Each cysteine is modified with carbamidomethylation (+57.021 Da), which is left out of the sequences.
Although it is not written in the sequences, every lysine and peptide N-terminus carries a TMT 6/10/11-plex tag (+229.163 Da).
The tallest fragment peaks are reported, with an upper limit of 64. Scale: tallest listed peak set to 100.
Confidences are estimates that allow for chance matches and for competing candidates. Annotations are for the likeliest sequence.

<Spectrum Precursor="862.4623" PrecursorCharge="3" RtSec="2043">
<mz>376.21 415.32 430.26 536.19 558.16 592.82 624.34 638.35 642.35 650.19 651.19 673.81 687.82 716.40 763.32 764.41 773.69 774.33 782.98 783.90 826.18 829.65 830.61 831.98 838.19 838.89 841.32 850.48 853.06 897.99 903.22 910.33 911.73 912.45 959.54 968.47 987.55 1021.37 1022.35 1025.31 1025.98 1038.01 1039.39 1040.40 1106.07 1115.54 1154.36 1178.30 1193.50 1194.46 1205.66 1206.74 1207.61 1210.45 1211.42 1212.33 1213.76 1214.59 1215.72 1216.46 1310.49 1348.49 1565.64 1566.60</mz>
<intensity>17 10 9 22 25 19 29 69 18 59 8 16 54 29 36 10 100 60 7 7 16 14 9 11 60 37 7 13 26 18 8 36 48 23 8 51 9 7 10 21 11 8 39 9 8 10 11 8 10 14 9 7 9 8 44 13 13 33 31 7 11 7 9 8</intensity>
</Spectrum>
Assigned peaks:
- y1, 376.21
- y2, 536.19
- y3, 650.19
- y4, 763.32
- y5, 910.33
- y6, 1039.39
- y7, 1154.36
- y8, 1211.42
- y9, 1310.49
- b3++, 415.32
- b5, 987.55
- b6, 1115.54
- b6++, 558.16
- b7++, 638.35
- b8++, 687.82
- b9++, 716.40
- b10++, 773.69
- b11++, 838.19
- b12++, 911.73
- b13++, 968.47
- b14++, 1025.31
- y6-H2O, 1021.37
- y6-NH3, 1022.35
- y8-H2O, 1193.50
- y8-NH3, 1194.46
- y3 M+1, 651.19
- y4 M+1, 764.41
- y6 M+1, 1040.40
- y8 M+1, 1212.33
Leading candidate: LKESAQCVGDEFLNCK
ID confidence: confident, 99%
Modifications: only the fixed ones
Chemical formula: C103[13C]12H188N25[15N]3O34S2
Monoisotopic mass: 2584.3598 Da
Error: +2.0 ppm
Intensity explained: 61%
Bonds covered: 12 of 15
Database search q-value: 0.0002
Source protein: Sorting nexin-8 (SNX8, Q9Y5X2)
Protein positions: 186-201
Observed mass: 2584.365 Da

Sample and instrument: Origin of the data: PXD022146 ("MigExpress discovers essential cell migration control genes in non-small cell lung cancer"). Sample origin: Homo sapiens. Proteomes of 54 non-small cell lung cancer cell lines, classed by measured migration speed, were profiled to find genes whose expression differs between fast- and slow-migrating cells. Cell lines were multiplexed with TMT10plex together with a pooled reference, and each plex was fractionated before LC-MS. Conditions of this sample: material: cultured cells (cell lysate); medium: RPMI with 10% FBS. The protease here was trypsin. Precursors were fragmented using CID; instrument: Orbitrap Fusion Lumos. Expect fragment mass errors of up to 0.5 m/z.